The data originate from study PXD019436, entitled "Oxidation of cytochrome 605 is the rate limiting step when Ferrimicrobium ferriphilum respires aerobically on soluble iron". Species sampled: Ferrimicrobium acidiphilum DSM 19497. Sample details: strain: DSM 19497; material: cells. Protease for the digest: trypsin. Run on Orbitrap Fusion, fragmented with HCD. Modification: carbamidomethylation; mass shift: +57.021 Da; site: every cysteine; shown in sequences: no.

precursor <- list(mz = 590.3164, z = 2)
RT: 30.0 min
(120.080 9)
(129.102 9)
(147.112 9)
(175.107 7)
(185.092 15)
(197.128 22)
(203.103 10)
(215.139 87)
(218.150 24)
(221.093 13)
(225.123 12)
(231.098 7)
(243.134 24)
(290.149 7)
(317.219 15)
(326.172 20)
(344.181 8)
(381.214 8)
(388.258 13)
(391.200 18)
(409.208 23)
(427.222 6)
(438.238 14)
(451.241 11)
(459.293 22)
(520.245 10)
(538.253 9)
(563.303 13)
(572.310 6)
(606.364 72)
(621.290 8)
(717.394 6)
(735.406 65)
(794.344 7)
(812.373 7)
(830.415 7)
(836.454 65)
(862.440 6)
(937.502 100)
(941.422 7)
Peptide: ELTTQ(+0.98)FAAVAK (99%)
Molecular formula: C53H86N12O18
Theoretical neutral mass: 1178.6183 Da
Mass error: -0.0 ppm
Matched intensity: 76%
Bond coverage: 9 of 10
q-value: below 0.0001
From protein: Copper-sensing transcriptional repressor CsoR (csoR, A0A0D8FYY4)
Position in protein: 58-68
Species: Ferrimicrobium acidiphilum
Observed mass: 1178.618 Da
Labelled peaks:
(120.080 9) <immonium F>
(129.102 9) <y1-H2O>
(147.112 9) <y1>
(175.107 7) <internal-TT-CO>
(185.092 15) <internal-TT-H2O>
(197.128 22) <?>
(203.103 10) <internal-TT>
(215.139 87) <a2>
(218.150 24) <y2>
(221.093 13) <?>
(225.123 12) <b2-H2O>
(231.098 7) <internal-TQ(+0.98)>
(243.134 24) <b2>
(290.149 7) <internal-FAA>
(317.219 15) <y3>
(326.172 20) <b3-H2O>
(344.181 8) <b3>
(381.214 8) <?>
(388.258 13) <y4>
(391.200 18) <?>
(409.208 23) <?>
(427.222 6) <b4-H2O>
(438.238 14) <?>
(451.241 11) <?>
(459.293 22) <y5>
(520.245 10) <?>
(538.253 9) <?>
(563.303 13) <?>
(572.310 6) <?>
(606.364 72) <y6>
(621.290 8) <?>
(717.394 6) <?>
(735.406 65) <y7>
(794.344 7) <?>
(812.373 7) <?>
(830.415 7) <?>
(836.454 65) <y8>
(862.440 6) <?>
(937.502 100) <y9>
(941.422 7) <?>